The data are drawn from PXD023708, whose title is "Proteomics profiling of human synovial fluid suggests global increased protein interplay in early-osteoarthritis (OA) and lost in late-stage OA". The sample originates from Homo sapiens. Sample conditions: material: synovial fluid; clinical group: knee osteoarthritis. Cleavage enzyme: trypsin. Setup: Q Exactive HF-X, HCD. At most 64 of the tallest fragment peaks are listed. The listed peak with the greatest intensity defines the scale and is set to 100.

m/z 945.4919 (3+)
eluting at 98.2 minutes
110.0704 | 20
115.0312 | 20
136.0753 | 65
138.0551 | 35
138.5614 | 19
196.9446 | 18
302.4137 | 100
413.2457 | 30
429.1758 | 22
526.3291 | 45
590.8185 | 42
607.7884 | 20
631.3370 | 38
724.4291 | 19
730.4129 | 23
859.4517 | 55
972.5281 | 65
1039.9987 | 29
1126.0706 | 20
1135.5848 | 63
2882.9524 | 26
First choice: LK[+57.0215]NIPTVNENLENYYLEVNQLEK (0.25); else [+57.0215]-LKNIPTVNENLENYYLEVNQLEK (0.10)
The doubt is over which residue is modified.
Measured neutral mass: 2833.454 Da
Labelled peaks for the leading candidate: 136.08 immonium Y; 413.25 b3; 526.33 b4; 590.82 b10++; 631.34 y5; 724.43 b6; 730.41 y6; 859.45 y7; 972.53 y8; 1135.58 y9